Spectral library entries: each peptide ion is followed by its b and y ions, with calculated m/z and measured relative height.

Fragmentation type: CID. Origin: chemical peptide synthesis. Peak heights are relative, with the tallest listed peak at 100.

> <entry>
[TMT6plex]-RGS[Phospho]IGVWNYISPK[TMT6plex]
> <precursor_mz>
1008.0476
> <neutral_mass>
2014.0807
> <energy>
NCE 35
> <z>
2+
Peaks
- 950.551 | 100 y6
- 473.328 | 23 y2
- 560.361 | 14 y3
- 1136.630 | 13 y7
- 1292.720 | 12 y9
- 376.276 | 9 y1
- 879.465 | 9 b6
- 1455.735 | 9 b10
- 1405.804 | 7 y10
- 820.413 | 6 b12 2+
- 836.508 | 6 y5
- 673.445 | 4 y4
- 771.887 | 4 b11 2+
- 1179.587 | 4 b8
- 386.271 | 3 b1
- 1065.544 | 3 b7
- 1342.651 | 3 b9
- 723.375 | 2 b4
- 780.397 | 2 b5
- 1235.699 | 2 y8
- 1542.767 | 2 b11
- 440.236 | 1 b6 2+
- 1629.824 | 1 y12
- 1639.819 | 1 b12
$$$$

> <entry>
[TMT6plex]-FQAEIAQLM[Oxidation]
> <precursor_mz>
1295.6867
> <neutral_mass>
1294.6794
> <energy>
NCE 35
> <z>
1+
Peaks
- 1130.641 | 100 b8
- 1017.557 | 75 b7
- 818.461 | 44 b5
- 889.498 | 41 b6
- 705.377 | 35 b4
- 505.297 | 7 b2
- 576.334 | 7 b3
- 377.239 | 1 b1
$$$$

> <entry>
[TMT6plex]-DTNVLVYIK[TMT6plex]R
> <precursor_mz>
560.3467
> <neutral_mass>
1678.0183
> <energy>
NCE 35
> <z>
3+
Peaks
- 752.961 | 100 b9 2+
- 659.356 | 66 b4
- 667.922 | 45 y9 2+
- 772.440 | 42 b5
- 871.509 | 28 b6
- 808.524 | 19 y4
- 532.377 | 18 y2
- 345.197 | 17 b1
- 175.119 | 12 y1
- 404.766 | 12 y4 2+
- 907.593 | 12 y5
- 617.398 | 10 y8 2+
- 510.842 | 9 y6 2+
- 1034.572 | 9 b7
- 446.245 | 8 b2
- 645.461 | 8 y3
- 454.300 | 7 y5 2+
- 1020.677 | 5 y6
- 1147.656 | 4 b8
- 323.234 | 3 y3 2+
- 266.692 | 2 y2 2+
$$$$

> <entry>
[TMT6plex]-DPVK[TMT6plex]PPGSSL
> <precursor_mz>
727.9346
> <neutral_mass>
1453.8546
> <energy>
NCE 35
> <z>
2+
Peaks
- 557.293 | 100 y6
- 1110.672 | 77 y9
- 898.576 | 62 b4
- 345.197 | 60 b1
- 618.871 | 25 b8 2+
- 662.387 | 19 b9 2+
- 914.551 | 13 y7
- 541.318 | 11 b3
- 575.355 | 11 b7 2+
- 555.840 | 9 y9 2+
- 460.240 | 6 y5
- 498.318 | 5 b5 2+
- 442.250 | 3 b2
- 1013.619 | 2 y8
- 1092.682 | 2 b6
- 457.779 | 1 y7 2+
- 995.629 | 1 b5
$$$$

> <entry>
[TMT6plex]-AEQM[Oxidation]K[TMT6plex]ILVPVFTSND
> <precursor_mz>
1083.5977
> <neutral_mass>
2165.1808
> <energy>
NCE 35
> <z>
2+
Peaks
- 1387.838 | 100 b8
- 694.423 | 61 b8 2+
- 779.357 | 59 y7
- 1288.770 | 24 b7
- 792.483 | 23 b10 2+
- 644.889 | 20 b7 2+
- 1017.079 | 16 b14 2+
- 866.018 | 15 b11 2+
- 878.425 | 11 y8
- 916.541 | 11 b12 2+
- 1175.686 | 11 b6
- 583.236 | 7 y5
- 742.949 | 4 b9 2+
- 960.057 | 4 b13 2+
- 1062.602 | 4 b5
- 1583.959 | 4 b10
- 430.250 | 3 b2
- 558.308 | 3 b3
- 991.509 | 3 y9
- 436.167 | 1 y4
$$$$

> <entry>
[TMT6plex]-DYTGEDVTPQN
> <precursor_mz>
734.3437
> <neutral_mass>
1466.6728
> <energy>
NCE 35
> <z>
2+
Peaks
- 1110.515 | 100 b8
- 358.172 | 56 y3
- 1009.468 | 35 b7
- 459.220 | 23 y4
- 795.372 | 4 b5
- 673.315 | 3 y6
- 609.308 | 2 b3
- 910.399 | 2 b6
- 261.119 | 1 y2
- 345.197 | 1 b1
- 508.260 | 1 b2
- 558.288 | 1 y5
- 859.379 | 1 y8
- 960.427 | 1 y9
$$$$

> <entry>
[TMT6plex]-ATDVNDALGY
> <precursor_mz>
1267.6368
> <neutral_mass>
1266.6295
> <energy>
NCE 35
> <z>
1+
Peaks
- 845.420 | 100 b6
- 1029.541 | 66 b8
- 916.457 | 54 b7
- 1086.563 | 32 b9
- 517.282 | 30 b3
- 616.350 | 11 b4
- 730.393 | 10 b5
- 402.255 | 2 b2
$$$$